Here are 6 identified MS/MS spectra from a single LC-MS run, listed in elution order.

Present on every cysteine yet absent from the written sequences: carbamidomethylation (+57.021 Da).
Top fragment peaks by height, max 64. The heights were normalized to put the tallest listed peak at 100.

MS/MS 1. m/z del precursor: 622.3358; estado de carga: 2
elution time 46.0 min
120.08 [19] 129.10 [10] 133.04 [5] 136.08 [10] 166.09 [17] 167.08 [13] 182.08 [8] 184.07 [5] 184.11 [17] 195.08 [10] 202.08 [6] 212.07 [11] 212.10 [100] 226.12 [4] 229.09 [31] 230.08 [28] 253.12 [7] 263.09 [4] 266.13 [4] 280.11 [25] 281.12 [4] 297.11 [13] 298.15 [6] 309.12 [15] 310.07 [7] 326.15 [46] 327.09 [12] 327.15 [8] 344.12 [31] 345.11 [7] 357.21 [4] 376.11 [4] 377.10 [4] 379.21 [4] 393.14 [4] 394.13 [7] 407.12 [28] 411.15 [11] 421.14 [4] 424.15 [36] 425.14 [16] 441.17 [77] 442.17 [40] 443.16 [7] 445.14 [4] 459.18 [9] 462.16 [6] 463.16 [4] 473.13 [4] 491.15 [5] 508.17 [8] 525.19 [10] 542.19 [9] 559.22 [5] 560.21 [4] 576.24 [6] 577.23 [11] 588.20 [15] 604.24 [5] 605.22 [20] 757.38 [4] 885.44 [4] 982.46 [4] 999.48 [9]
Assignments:
357.21 b3
757.38 b7
885.44 b8
999.48 b9
226.12 b2-H2O
982.46 b9-NH3
Sequences that fit: {"DKLSANQQNIL": "90%"}

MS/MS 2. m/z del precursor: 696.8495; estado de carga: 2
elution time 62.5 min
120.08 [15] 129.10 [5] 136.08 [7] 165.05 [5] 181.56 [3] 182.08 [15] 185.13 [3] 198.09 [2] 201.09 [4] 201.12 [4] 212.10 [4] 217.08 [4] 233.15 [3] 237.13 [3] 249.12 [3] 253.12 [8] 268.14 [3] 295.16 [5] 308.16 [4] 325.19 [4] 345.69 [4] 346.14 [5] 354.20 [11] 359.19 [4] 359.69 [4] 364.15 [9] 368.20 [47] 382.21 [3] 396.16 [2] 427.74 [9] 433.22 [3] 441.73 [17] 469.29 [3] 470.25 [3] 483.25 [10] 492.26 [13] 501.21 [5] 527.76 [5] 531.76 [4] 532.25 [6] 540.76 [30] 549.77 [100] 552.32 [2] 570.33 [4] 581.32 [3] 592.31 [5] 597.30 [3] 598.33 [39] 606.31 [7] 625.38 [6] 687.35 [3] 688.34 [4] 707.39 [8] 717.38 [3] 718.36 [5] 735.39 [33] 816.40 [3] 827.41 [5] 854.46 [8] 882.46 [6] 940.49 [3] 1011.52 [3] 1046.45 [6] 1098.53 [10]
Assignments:
182.08 y1
295.16 y2
469.29 b4
598.33 b5
735.39 b6
368.20 b6²⁺
882.46 b7
441.73 b7²⁺
492.26 b8²⁺
1098.53 b9
549.77 b9²⁺
606.31 b10²⁺
268.14 b2-NH3
717.38 b6-H2O
718.36 b6-NH3
359.19 b6-H2O²⁺
359.69 b6-NH3²⁺
433.22 b7-NH3²⁺
483.25 b8-H2O²⁺
540.76 b9-H2O²⁺
597.30 b10-H2O²⁺
570.33 a5
707.39 a6
854.46 a7
185.13 int(AL)
217.08 int(TD)
249.12 int(FT)
346.14 int(FTD-H2O)
364.15 int(FTD)
501.21 int(HFTD)
120.08 Imm-F
136.08 Imm-Y
Sequences that fit: {"QRALEHFTDLY": "99%"}

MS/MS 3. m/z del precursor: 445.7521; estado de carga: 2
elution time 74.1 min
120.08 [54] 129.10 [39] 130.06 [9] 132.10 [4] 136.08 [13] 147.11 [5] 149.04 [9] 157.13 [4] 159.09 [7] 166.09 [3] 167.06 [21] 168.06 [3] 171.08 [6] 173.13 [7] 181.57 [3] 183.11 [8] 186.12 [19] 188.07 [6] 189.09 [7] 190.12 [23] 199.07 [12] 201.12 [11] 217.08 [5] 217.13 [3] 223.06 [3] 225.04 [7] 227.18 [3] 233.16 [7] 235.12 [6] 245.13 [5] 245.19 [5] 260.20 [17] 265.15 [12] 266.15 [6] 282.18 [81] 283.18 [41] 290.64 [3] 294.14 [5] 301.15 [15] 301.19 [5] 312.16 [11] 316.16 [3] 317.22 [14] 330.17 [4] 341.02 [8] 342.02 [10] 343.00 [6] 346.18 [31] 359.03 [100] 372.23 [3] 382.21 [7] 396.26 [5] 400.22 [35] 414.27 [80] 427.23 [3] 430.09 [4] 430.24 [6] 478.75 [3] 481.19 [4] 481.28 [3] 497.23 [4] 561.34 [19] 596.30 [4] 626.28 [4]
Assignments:
132.10 y1
260.20 y2
317.22 y3
414.27 y4
561.34 y5
217.08 b2
396.26 y4-H2O
372.23 y7-H2O²⁺
199.07 b2-H2O
312.16 b3-H2O
189.09 a2
283.18 int(PGK)
430.24 int(FPGK)
120.08 Imm-F
Sequences that fit: {"ESLFPGKL": "99%"}

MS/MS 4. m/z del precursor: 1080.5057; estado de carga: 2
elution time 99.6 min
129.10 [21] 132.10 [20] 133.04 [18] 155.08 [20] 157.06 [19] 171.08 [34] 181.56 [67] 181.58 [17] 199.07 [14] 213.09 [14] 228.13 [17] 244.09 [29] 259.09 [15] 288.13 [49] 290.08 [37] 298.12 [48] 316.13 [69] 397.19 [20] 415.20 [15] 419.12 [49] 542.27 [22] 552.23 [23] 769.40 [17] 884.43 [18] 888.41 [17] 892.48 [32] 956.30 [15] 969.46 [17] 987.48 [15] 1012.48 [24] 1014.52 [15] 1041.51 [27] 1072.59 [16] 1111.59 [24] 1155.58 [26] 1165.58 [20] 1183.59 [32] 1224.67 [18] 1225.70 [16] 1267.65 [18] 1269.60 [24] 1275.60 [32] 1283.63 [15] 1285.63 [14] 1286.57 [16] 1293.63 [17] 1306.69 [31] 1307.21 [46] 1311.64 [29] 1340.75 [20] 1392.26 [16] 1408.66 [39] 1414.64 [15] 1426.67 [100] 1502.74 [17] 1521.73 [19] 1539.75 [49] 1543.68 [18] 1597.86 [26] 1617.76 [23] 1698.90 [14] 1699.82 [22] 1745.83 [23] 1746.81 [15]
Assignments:
132.10 y1
1275.60 y11
1502.74 y13
1617.76 y14
1745.83 y15
316.13 b2
415.20 b3
1041.51 b8
1183.59 b10
1311.64 b11
1426.67 b12
1539.75 b13
1699.82 b14
298.12 b2-H2O
397.19 b3-H2O
1165.58 b10-H2O
1293.63 b11-H2O
1408.66 b12-H2O
1521.73 b13-H2O
288.13 a2
228.13 int(VQ)
244.09 int(QD)
259.09 int(EE)
290.08 int(CE)
419.12 int(CEE)
133.04 Imm-C(cam)
Sequences that fit: {"EWVQDNIRAAQDLCEEAL": "99%"}

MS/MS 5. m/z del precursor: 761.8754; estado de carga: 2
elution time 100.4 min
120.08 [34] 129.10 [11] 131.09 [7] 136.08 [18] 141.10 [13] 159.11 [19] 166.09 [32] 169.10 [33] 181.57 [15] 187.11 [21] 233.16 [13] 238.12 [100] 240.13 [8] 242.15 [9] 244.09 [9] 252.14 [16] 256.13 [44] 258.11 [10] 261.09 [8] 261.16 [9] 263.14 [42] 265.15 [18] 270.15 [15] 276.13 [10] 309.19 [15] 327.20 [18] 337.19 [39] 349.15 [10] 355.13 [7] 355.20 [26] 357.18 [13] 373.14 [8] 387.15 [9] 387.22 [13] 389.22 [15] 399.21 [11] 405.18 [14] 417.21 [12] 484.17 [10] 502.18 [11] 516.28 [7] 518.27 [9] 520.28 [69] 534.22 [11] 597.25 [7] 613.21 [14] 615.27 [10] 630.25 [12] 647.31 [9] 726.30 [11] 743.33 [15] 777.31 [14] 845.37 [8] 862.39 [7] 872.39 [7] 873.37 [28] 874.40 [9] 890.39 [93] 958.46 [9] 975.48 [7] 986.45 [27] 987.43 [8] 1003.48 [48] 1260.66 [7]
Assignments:
166.09 y1
265.15 y2
520.28 y5
261.16 b2
389.22 b3
518.27 b4
647.31 b5
890.39 b7
1003.48 b8
743.33 b6-H2O
872.39 b7-H2O
873.37 b7-NH3
986.45 b8-NH3
233.16 a2
862.39 a7
975.48 a8
238.12 int(PAS-H2O)
256.13 int(PAS)
355.13 int(EEN-H2O)
355.20 int(PASV)
357.18 int(NEI)
373.14 int(EEN)
387.15 int(QEE)
405.18 int(FQE)
502.18 int(EENE)
534.22 int(FQEE)
120.08 Imm-F
Sequences that fit: {"IFQEENEIPASVF": "99%"}

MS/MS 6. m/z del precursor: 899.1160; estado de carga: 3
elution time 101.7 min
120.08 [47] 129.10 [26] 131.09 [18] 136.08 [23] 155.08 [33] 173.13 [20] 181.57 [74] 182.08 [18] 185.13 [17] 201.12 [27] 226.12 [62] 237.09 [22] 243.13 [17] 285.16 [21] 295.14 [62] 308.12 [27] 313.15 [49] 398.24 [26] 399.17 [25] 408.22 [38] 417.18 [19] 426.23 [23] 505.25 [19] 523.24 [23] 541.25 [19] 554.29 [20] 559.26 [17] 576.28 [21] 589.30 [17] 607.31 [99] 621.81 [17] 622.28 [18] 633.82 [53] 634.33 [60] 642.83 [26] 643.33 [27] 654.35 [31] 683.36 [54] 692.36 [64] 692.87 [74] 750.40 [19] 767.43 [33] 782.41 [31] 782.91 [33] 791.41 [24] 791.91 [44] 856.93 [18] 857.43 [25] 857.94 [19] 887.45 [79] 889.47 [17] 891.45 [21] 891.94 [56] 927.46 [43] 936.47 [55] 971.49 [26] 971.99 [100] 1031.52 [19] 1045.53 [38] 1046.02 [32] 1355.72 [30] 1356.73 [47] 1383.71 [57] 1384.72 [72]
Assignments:
182.08 y1
607.31 y6
750.40 b6
887.45 b7
642.83 b12²⁺
1383.71 b13
692.36 b13²⁺
791.41 b15²⁺
856.93 b16²⁺
971.49 b19²⁺
589.30 y6-H2O
633.82 b12-H2O²⁺
683.36 b13-H2O²⁺
782.41 b15-H2O²⁺
891.45 b17-H2O²⁺
891.94 b17-NH3²⁺
927.46 b18-NH3²⁺
1355.72 a13
226.12 int(PGA)
313.15 int(PGAS)
417.18 int(PTMS)
426.23 int(PGASL)
559.26 int(PTMSAA)
120.08 Imm-F
136.08 Imm-Y
634.33 b12-H2O²⁺ iso1
643.33 b12²⁺ iso1
692.87 b13²⁺ iso1
782.91 b15-H2O²⁺ iso1
791.91 b15²⁺ iso1
857.43 b16²⁺ iso1
1356.73 a13 iso1
1384.72 b13 iso1
Sequences that fit: {"YRPSFVHPGAATVPTMSAAFPGASLY": "90%"}

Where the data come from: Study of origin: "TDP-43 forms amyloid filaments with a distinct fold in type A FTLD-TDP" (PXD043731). The sample analysed here came from Homo sapiens. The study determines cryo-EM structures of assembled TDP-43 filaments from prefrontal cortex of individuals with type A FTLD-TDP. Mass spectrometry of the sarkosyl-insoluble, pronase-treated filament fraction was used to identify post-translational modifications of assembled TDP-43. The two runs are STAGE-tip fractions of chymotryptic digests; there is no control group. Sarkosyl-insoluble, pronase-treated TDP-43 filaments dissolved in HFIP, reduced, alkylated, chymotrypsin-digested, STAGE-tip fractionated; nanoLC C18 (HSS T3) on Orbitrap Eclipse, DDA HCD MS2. Digested with chymotrypsin. The measurements used Orbitrap Eclipse as the mass spectrometer and HCD for fragmentation.